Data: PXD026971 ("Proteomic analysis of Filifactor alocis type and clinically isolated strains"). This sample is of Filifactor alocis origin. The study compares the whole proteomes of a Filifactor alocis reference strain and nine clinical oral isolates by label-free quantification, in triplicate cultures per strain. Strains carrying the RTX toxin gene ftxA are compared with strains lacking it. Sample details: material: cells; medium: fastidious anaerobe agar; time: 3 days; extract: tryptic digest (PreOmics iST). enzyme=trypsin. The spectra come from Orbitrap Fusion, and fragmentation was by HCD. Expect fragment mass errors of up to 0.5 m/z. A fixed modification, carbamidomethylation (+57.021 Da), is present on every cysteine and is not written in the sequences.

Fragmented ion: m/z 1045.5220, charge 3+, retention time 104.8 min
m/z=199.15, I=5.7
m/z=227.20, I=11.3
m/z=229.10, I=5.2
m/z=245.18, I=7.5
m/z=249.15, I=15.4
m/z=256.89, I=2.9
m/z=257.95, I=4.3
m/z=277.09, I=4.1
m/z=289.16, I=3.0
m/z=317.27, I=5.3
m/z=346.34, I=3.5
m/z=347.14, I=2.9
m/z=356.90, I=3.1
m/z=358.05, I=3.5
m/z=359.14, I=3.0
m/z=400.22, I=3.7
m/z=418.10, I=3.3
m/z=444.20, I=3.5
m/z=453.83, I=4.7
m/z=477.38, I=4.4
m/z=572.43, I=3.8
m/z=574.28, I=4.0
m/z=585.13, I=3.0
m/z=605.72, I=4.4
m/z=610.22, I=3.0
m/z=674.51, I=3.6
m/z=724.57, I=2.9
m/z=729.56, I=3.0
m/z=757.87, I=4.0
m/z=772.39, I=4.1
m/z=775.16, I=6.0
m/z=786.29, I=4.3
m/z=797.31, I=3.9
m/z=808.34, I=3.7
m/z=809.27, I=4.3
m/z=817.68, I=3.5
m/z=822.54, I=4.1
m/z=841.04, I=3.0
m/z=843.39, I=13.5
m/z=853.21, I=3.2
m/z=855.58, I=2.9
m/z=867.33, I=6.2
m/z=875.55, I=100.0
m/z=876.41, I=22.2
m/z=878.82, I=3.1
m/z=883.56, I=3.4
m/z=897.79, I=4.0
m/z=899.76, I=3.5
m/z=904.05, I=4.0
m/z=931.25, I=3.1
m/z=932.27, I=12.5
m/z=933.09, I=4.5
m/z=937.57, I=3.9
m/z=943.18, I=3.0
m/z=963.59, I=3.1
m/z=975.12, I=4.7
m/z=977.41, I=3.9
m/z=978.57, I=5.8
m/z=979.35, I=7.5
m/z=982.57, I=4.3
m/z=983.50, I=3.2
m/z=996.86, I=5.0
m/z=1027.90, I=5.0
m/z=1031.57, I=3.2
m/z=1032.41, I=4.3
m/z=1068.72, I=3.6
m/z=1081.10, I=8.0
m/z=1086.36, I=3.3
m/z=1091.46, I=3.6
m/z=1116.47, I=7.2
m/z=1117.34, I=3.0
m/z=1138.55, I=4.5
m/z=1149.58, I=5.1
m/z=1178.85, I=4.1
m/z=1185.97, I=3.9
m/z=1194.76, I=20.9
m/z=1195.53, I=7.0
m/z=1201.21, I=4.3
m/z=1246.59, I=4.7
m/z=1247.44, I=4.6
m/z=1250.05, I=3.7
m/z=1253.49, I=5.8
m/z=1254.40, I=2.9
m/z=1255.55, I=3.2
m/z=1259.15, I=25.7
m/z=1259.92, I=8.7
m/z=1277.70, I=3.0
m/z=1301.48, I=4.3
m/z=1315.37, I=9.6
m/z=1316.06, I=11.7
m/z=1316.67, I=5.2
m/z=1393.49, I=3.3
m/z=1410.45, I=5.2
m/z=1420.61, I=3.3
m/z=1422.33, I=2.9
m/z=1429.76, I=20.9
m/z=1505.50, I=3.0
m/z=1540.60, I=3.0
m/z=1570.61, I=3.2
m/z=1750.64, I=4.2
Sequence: YIDLLEGVAVNALGHCYPSVMEATIEAAK
Confidence in the match: 90%
Competing matches: none in contention
Chemical formula: C139H220N34O44S2
Theoretical neutral mass: 3133.5464 Da
Precursor error: -0.7 ppm
Matched intensity: 37%
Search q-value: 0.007
Protein: Acetylornithine aminotransferase (argD, D6GTY0)
Residues: 46-74
Organism: Filifactor alocis
Residues the ladder does not order: Y1-I2, D3-L4, G7-A9, N11-Y17, S19-V20, M21-I25, A27-K29
Ions assigned:
- y3, 289.16
- y4, 418.10
- y9, 963.59
- y11, 1149.58
- y12, 1246.59
- y19²⁺, 1031.57
- y20²⁺, 1081.10
- y23²⁺, 1194.76
- y24²⁺, 1259.15
- y25²⁺, 1316.06
- y27²⁺, 1429.76
- b2, 277.09
- y4-H2O, 400.22
- a2, 249.15
- a8, 875.55